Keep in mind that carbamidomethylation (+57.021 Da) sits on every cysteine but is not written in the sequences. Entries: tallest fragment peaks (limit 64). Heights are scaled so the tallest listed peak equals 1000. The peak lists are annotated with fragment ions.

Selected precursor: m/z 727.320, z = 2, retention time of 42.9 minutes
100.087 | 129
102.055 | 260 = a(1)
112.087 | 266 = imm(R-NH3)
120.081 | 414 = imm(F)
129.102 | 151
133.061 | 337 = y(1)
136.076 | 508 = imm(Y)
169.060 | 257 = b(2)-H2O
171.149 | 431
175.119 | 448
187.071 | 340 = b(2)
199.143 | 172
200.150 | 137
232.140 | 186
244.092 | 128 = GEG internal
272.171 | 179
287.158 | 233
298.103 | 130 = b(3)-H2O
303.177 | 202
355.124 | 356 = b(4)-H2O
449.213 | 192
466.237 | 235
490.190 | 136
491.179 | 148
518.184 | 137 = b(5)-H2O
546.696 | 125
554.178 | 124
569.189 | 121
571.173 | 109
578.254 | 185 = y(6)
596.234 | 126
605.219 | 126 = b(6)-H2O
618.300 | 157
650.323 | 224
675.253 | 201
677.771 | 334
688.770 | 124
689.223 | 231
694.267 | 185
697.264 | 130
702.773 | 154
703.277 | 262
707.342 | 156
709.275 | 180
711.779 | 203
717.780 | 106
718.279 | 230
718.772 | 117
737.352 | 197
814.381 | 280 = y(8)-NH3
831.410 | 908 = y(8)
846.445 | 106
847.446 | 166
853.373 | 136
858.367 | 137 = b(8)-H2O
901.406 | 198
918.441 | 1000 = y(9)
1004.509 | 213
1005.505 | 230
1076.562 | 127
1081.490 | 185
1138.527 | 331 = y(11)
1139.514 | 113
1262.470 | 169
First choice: EGEGYSPRPGGSFN (very high, 99%)
Mods: none | Bonds covered: 6 of 13 | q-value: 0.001 | Taxon: Marchantia polymorpha | Precursor neutral mass: 1452.625 Da | Termini: one end was not made by the enzyme | Order taken from the database: E1-G2, G4-Y5, P7-R8, P9-F13

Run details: Organism of origin: Marchantia polymorpha. Experimental condition: run type: fraction series; material: thallus with rhizoids; pooled conditions: Tak-1, Tak-2, Mpfer-1, Mpmri-1; extract: strong cation exchange fractionation; fraction: SCX fraction 5. The protein sample was treated with trypsin for digestion. Instrument: Q Exactive Plus, HCD.